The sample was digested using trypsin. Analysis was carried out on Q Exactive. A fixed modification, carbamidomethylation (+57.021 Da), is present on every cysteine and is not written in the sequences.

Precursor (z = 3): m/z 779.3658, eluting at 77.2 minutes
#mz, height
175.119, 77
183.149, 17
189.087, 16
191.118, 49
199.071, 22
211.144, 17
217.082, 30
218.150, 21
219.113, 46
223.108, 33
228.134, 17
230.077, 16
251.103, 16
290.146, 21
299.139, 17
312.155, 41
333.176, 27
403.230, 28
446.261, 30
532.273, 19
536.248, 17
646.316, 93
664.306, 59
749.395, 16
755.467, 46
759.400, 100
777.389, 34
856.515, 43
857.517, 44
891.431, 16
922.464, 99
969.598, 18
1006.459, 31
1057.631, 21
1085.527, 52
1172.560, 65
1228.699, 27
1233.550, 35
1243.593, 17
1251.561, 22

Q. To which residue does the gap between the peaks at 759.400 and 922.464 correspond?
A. gap=163.064; residue=tyrosine (Y); residue mass=163.063

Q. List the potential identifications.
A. SREYQLNDSASYYLNELDR
Probability: 99%

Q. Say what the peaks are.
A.
| m/z | ion |
|---|---|
| 759.400 | y6 |
| 922.464 | y7 |
| 646.316 | y5 |
| 175.119 | y1 |
| 1172.560 | y9 |
| 664.306 | b5 |
| 1085.527 | y8 |
| 1233.550 | b11-18 |
| 777.389 | b6 |
| 223.108 | internal SY-28 |
| 1006.459 | b8 |
| 403.230 | y3 |
| 1251.561 | b11 |
| 290.146 | y2 |
| 532.273 | y4 |
| 228.134 | internal LN |
| 1243.593 | y10 |
| 536.248 | b4 |
| 230.077 | internal ND |
| 891.431 | b7 |
| 749.395 | a6 |
| 251.103 | internal SY |

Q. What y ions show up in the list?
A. y1, y2, y3, y4, y5, y6, y7, y8, y9 and y10.

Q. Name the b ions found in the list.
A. b4, b5, b6, b7, b8 and b11.

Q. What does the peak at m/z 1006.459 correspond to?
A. For m/z 1006.459, the assignment is b8: the first 8 residues (SREYQLND), charge 1+.

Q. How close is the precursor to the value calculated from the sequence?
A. The theoretical m/z is 779.3645, which gives an error of +1.7 ppm.